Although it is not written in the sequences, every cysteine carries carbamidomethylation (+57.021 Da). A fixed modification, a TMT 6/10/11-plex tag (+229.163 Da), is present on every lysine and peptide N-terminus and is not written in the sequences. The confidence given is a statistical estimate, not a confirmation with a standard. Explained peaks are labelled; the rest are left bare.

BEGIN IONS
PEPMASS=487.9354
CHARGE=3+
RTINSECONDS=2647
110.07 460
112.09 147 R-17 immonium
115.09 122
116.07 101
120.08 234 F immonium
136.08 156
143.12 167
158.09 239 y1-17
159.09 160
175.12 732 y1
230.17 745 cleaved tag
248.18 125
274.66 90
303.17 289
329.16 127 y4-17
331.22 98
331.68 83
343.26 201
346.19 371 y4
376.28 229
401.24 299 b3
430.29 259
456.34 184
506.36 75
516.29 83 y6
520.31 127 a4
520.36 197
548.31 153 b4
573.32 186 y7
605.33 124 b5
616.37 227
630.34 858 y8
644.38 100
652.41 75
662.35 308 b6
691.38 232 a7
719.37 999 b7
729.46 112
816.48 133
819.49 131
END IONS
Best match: GGGFGGGIGGGIGGGR (confidence 99%)
Molecular formula: C59[13C]4H101N20[15N]O19; Matched intensity: 61%; Observed mass: 1460.784 Da; Residues the ladder does not order: G1-G3, G11-I12

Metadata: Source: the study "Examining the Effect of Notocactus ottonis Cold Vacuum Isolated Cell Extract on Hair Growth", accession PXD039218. Peptides were generated by digestion with trypsin. MS2 spectra: HCD, acquired on Q Exactive.